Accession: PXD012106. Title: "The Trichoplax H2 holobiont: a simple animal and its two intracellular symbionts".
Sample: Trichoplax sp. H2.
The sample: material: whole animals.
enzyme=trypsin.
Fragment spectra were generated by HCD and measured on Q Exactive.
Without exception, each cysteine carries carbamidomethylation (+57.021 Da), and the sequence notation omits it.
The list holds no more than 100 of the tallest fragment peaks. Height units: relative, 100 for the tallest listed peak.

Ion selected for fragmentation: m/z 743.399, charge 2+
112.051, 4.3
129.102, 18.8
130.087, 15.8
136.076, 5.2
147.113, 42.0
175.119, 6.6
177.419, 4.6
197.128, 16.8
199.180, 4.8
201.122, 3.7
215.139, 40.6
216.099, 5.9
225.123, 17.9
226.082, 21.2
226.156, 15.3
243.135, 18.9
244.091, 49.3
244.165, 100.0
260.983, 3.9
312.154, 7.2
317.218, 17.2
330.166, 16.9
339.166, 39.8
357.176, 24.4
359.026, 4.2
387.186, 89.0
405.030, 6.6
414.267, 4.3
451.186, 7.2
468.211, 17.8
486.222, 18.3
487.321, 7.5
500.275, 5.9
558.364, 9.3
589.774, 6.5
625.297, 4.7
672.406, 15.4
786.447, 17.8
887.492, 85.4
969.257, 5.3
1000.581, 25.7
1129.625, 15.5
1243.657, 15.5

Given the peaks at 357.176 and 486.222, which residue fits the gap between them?
A difference of 129.046 is observed; it matches glutamate (E), residue mass 129.043.

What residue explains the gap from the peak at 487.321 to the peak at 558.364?
Measured gap 71.043 versus residue mass 71.037: a match to alanine (A).

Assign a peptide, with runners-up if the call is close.
ELNEITNNAGLAVK
Confidence: almost certain

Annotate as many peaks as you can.
147.113  y1
317.218  y3
487.321  y5
558.364  y6
672.406  y7
786.447  y8
887.492  y9
1000.581  y10
1129.625  y11
1243.657  y12
243.135  b2
357.176  b3
486.222  b4
129.102  y1-18
130.087  y1-17
225.123  b2-18
339.166  b3-18
468.211  b4-18
215.139  a2
216.099  internal TN
226.082  internal NE-18
244.091  internal NE